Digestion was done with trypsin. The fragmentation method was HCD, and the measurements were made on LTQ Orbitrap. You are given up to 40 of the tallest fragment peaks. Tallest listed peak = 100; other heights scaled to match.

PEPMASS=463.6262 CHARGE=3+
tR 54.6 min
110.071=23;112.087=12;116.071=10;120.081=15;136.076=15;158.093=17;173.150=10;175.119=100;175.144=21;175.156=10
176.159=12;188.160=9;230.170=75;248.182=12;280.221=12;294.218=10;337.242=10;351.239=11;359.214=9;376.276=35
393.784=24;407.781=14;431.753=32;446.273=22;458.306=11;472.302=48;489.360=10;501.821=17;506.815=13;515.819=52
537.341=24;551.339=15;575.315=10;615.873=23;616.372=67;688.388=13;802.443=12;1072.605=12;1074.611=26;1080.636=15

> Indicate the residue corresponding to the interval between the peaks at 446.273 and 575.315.
The peaks are 129.042 apart, matching glutamate (E) with residue mass 129.043.

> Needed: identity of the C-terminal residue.
Arginine [R].

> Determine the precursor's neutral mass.
From (m/z − 1.00728) × 3 we get 1387.857 Da.

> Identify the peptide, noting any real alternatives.
1) [+229.1629]-K[+229.1629]NLESALR: very strong, 99%

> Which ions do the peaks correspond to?
* 175.119 = y1
* 446.273 = y4
* 575.315 = y5
* 802.443 = y7
* 294.218 = b1++
* 351.239 = b2++
* 407.781 = b3++
* 472.302 = b4++
* 515.819 = b5++
* 551.339 = b6++
* 158.093 = y1-NH3
* 506.815 = b5-H2O++
* 112.087 = imm R-NH3
* 230.170 = whole tag

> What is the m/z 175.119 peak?
The signal at m/z 175.119 corresponds to y1, namely the last residue (R), charge 1+.

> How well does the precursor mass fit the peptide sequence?
That is an error of +1.1 ppm, since the calculated m/z is 463.6257.